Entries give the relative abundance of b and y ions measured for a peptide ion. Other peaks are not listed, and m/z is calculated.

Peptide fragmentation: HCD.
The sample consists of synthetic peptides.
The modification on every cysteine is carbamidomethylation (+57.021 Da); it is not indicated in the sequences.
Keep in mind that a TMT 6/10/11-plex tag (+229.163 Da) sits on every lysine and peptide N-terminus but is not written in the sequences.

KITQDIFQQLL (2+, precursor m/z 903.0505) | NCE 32
780.96, 10000 "b9++" / 716.93, 7500 "b8++"
522.83, 5498 "b5++" / 652.90, 3899 "b7++"
579.37, 3401 "b6++" / 837.50, 2100 "b10++"
1044.65, 1500 "b5" / 1157.73, 1200 "b6"
1304.80, 900 "b7" / 587.43, 600 "b1"
1432.86, 500 "b8" / 245.19, 400 "y2"
700.51, 400 "b2" / 132.10, 300 "y1"
373.24, 300 "y3" / 801.56, 300 "b3"
929.62, 200 "b4" / 501.30, 100 "y4"

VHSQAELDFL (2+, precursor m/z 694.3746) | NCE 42
376.72, 10000 "b5++" / 466.30, 6785 "b2"
441.24, 6308 "b6++" / 329.24, 4642 "b1"
553.33, 4049 "b3" / 681.39, 3334 "b4"
881.47, 2738 "b6" / 752.43, 2262 "b5"
279.17, 1786 "y2" / 555.29, 834 "b8++"
1109.58, 834 "b8" / 132.10, 476 "y1"
497.78, 476 "b7++" / 994.55, 238 "b7"

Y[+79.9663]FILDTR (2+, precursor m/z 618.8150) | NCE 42
276.17, 10000 "y2" / 175.12, 2000 "y1"
620.27, 1801 "b2" / 473.20, 1700 "b1"
733.35, 1300 "b3" / 961.46, 1000 "b5"
846.44, 400 "b4" / 391.19, 300 "y3"
504.28, 200 "y4" / 764.43, 100 "y6"

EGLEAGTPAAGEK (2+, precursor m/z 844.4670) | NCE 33
801.47, 10000 "y6" / 887.47, 5200 "b7"
658.36, 4800 "b4" / 376.28, 4399 "y1"
359.21, 3201 "b1" / 729.40, 3201 "b5"
959.54, 2900 "y8" / 562.34, 2700 "y3"
1030.57, 2700 "y9" / 786.42, 2600 "b6"
529.32, 2000 "b3" / 633.38, 1899 "y4"
1159.62, 1899 "y10" / 1126.59, 1500 "b10"
1329.72, 1500 "y12" / 416.23, 1400 "b2"
1312.66, 1300 "b12" / 902.51, 1200 "y7"
704.41, 1100 "y5" / 1055.56, 1100 "b9"
505.32, 500 "y2" / 1272.70, 400 "y11"
1183.62, 300 "b11"

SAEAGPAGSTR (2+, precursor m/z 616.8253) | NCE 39
645.33, 10000 "y7" / 175.12, 9399 "y1"
588.31, 5898 "y6" / 517.28, 5801 "b3"
716.37, 5601 "y8" / 916.45, 3301 "y10"
317.20, 3201 "b1" / 870.45, 2800 "b8"
813.43, 2600 "b7" / 845.41, 2400 "y9"
388.24, 2300 "b2" / 1058.53, 1700 "b10"
957.48, 1500 "b9"

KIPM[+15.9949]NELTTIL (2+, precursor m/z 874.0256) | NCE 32
594.35, 10000 "b6++" / 701.41, 9839 "b8++"
650.89, 8872 "b7++" / 751.94, 8389 "b9++"
587.43, 2581 "b1" / 808.48, 2258 "b10++"
245.19, 1129 "y2" / 529.83, 968 "b5++"
1187.69, 806 "b6" / 1300.77, 484 "b7"
1058.64, 323 "b5" / 1401.82, 323 "b8"
346.23, 161 "y3" / 944.60, 161 "b4"
1047.54, 161 "y9"

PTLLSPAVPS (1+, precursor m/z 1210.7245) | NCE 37
541.35, 10000 "b3" / 654.44, 9502 "b4"
741.47, 7598 "b5" / 428.27, 5098 "b2"
909.56, 4900 "b7" / 1008.63, 1300 "b8"
203.10, 700 "y2" / 838.52, 700 "b6"
302.17, 100 "y3"

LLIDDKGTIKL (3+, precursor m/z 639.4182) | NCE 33
559.39, 10000 "y6++" / 616.90, 8301 "y7++"
684.45, 3701 "b4" / 799.48, 3201 "b5"
787.50, 2800 "y10++" / 343.25, 2200 "b1"
730.96, 2100 "y9++" / 674.42, 1600 "y8++"
456.34, 1400 "b2" / 578.87, 900 "b6++"
569.42, 700 "b3" / 657.91, 700 "b8++"
489.36, 600 "y2" / 714.45, 600 "b9++"
607.38, 500 "b7++" / 760.51, 500 "y5"
703.49, 200 "y4"

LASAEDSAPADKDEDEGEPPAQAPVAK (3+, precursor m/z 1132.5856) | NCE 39
643.43, 10000 "y4" / 816.43, 5200 "b6"
447.31, 4299 "y2" / 1107.67, 4099 "y9"
376.28, 3999 "y1" / 343.25, 3899 "b1"
414.29, 3101 "b2" / 714.47, 3101 "y5"
903.46, 2800 "b7" / 501.32, 2400 "b3"
974.50, 2400 "b8" / 554.34, 1700 "y9++"
701.40, 1600 "b5" / 1145.04, 1500 "b18++"
1257.62, 1400 "b11" / 572.36, 1300 "b4"
1010.62, 1300 "y8" / 865.45, 1000 "b13++"
842.53, 900 "y6" / 987.49, 900 "b15++"
913.57, 700 "y7" / 546.38, 600 "y3"
1080.52, 500 "b17++" / 1193.57, 400 "b19++"
929.98, 300 "b14++" / 1052.01, 300 "b16++"
1070.07, 300 "y16++" / 1142.59, 300 "b10"
1293.74, 300 "y11" / 322.22, 200 "y4++"
807.94, 200 "b12++" / 1211.63, 200 "y19++"
1422.78, 200 "y12" / 1729.90, 200 "b13"
505.81, 100 "y8++"

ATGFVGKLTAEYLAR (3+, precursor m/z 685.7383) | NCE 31
175.12, 10000 "y1" / 767.46, 5400 "b11++"
522.30, 5000 "y4" / 560.35, 4900 "b7++"
301.21, 4500 "b1" / 616.89, 3899 "b8++"
848.99, 2600 "b12++" / 941.05, 2200 "b14++"
878.00, 2100 "y14++" / 667.42, 2000 "b9++"
402.26, 1899 "b2" / 675.90, 1899 "y10++"
905.53, 1899 "b13++" / 606.34, 1801 "b4"
702.93, 1300 "b10++" / 827.48, 1200 "y13++"
246.16, 1000 "y2" / 459.28, 1000 "b3"
705.41, 800 "b5" / 725.43, 800 "y11++"
823.43, 800 "y7" / 359.24, 700 "y3"
647.39, 700 "y9++" / 722.38, 600 "y6"
936.51, 500 "y8" / 651.35, 400 "y5"
798.97, 300 "y12++" / 762.43, 200 "b6"